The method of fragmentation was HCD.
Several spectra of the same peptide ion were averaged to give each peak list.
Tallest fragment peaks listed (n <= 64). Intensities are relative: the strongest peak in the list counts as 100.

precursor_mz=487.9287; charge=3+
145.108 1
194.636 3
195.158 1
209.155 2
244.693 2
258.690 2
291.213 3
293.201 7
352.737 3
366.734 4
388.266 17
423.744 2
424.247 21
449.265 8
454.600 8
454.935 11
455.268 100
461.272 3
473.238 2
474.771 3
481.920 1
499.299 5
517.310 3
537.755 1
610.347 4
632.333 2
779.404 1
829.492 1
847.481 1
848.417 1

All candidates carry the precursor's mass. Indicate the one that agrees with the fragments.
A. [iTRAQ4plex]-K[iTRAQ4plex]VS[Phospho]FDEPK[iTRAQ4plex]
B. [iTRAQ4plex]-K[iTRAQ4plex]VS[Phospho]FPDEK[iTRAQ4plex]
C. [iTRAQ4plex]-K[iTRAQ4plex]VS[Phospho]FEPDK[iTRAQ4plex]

The answer is A.

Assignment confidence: 99%
Explained peaks:
| m/z | ion |
|---|---|
| 145.108 | intact tag |
| 194.636 | y2 2+ |
| 209.155 | b1 2+ |
| 258.690 | b2 2+ |
| 291.213 | y1 |
| 293.201 | b3-H3PO4 2+ |
| 366.734 | b4-H3PO4 2+ |
| 388.266 | y2 |
| 424.247 | b5-H3PO4 2+ |
| 455.268 | precursor-H3PO4 3+ |
| 473.238 | b5 2+ |
| 481.920 | precursor-H2O 3+ |
| 499.299 | y3-H2O |
| 517.310 | y3 |
| 537.755 | b6 2+ |
| 632.333 | y4 |
| 779.404 | y5 |
| 847.481 | b5-H3PO4 |
| 848.417 | y6-H3PO4 |